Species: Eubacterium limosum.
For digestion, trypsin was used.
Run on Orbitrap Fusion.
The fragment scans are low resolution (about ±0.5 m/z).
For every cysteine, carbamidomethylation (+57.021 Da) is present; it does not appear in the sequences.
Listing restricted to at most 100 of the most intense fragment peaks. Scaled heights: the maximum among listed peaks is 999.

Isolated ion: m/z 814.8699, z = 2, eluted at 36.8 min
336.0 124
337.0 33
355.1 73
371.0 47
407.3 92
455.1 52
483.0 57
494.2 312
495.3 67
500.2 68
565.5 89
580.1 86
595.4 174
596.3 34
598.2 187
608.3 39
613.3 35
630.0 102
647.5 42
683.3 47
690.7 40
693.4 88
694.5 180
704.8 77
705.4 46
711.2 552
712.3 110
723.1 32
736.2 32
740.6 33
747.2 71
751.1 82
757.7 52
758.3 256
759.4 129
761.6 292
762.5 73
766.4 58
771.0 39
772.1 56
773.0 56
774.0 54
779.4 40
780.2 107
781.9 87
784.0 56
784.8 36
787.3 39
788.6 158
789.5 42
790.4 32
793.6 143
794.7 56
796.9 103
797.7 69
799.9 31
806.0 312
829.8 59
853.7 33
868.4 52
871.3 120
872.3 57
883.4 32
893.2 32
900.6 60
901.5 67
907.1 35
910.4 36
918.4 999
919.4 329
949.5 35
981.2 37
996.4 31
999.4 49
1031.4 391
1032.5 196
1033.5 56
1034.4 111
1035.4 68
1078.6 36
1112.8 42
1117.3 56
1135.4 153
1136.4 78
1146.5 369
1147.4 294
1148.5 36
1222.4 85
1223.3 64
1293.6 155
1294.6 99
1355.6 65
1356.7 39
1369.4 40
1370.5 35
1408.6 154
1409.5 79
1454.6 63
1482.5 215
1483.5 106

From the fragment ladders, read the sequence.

Taking the precursor at m/z 814.8699 with its charge of 2+, we get a neutral mass of 1627.725 Da.

y-ion series, C-terminus onward, starting at 19.018 (water plus a proton):
y ion 407.3: +388.3 = residues left unassigned
y ion 494.2: +86.9 = S
y ion 595.4: +101.2 = T
y ion 758.3: +162.9 = Y
y ion 918.4: +160.1 = C(+57.02)
y ion 1031.4: +113.0 = L/I
y ion 1146.5: +115.1 = D
y ion 1293.6: +147.1 = F
y ion 1408.6: +115.0 = D
Last y ion to MH+: 220.1 = a gap that could be G + Y

The b ions, taken from the N-terminus, build up from a proton (1.007):
b ion 336.0: +335.0 = residues left unassigned
b ion 598.2: +262.2 = a gap that could be D + F, or D + M(+15.99), or M + M, or V + Y
b ion 711.2: +113.0 = L/I
b ion 871.3: +160.1 = C(+57.02)
b ion 1034.4: +163.1 = Y
b ion 1135.4: +101.0 = T
b ion 1222.4: +87.0 = S
b ion 1369.4: +147.0 = F
b ion 1482.5: +113.1 = L/I
Last b ion to MH+ minus water: 128.2 = K/Q

Result: <220.1>DFDLCYTSFL(K/Q), incomplete where a mass is shown. Each L may be isoleucine.

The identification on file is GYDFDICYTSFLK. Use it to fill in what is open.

220.1 = GY (calculated 220.085)
Calculated mass 1627.723 Da; observed 1627.725 Da.

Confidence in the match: secure
Fragment ions: y7 918.4; b6 711.2; y8 1031.4; y9 1146.5; y7 isotope 919.4; prec-H2O++ 806.0; y4 494.2; y9 isotope 1147.4; y6 758.3; b12 1482.5; y8 isotope 1032.5; b5 598.2; y5 595.4; y10 1293.6; y11 1408.6; b9 1135.4; y6 isotope 759.4; b3 336.0; b7 871.3; b8 1034.4; b6 isotope 712.3; b12 isotope 1483.5; y10 isotope 1294.6; y3 407.3; b5-H2O 580.1; b10 1222.4; y11 isotope 1409.5; b9 isotope 1136.4; y11++ 704.8; b8 isotope 1035.4; y4 isotope 495.3; b10 isotope 1223.3; b7 isotope 872.3; b9-H2O 1117.3; a4 455.1; b11 1369.4; b11 isotope 1370.5; y5 isotope 596.3